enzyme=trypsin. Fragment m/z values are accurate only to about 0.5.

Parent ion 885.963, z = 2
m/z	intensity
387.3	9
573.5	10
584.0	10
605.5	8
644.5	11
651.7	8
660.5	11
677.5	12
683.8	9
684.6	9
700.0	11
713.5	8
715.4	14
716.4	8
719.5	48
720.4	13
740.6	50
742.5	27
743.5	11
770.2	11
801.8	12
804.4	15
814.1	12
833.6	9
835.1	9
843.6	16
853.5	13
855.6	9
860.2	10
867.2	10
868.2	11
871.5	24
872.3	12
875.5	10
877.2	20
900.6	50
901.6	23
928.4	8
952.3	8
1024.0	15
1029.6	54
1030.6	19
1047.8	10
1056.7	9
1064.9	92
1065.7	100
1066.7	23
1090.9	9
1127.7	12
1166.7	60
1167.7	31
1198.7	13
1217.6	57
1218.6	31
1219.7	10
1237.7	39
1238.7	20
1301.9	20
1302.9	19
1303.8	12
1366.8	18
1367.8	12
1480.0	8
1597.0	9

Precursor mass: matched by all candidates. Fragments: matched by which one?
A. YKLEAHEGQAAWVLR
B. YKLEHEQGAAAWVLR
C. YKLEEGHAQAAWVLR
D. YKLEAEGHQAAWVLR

Answer: A (YKLEAHEGQAAWVLR). Matched b and y ions stand at 23 for A, 17 for B, 18 for C and 20 for D.

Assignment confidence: 99%
Fragment assignments:
y3+ or b3-H2O+: 387.3
y4+: 573.5
y10++: 584.0
b5+: 605.5
y5+: 644.5
y6+: 715.4
y6+ M+1: 716.4
y13++: 740.6
b6+: 742.5
b6+ M+1: 743.5
y7+: 843.6
b7-H2O+: 853.5
b7+: 871.5
b7+ M+1: 872.3
prec-H2O++: 877.2
y8+: 900.6
y8+ M+1: 901.6
b8+: 928.4
y9+: 1029.6
y9+ M+1: 1030.6
b10+: 1127.7
y10+: 1166.7
y10+ M+1: 1167.7
b11+: 1198.7
y11+: 1237.7
y11+ M+1: 1238.7
y12+: 1366.8
y12+ M+1: 1367.8
y13+: 1480.0
b14+: 1597.0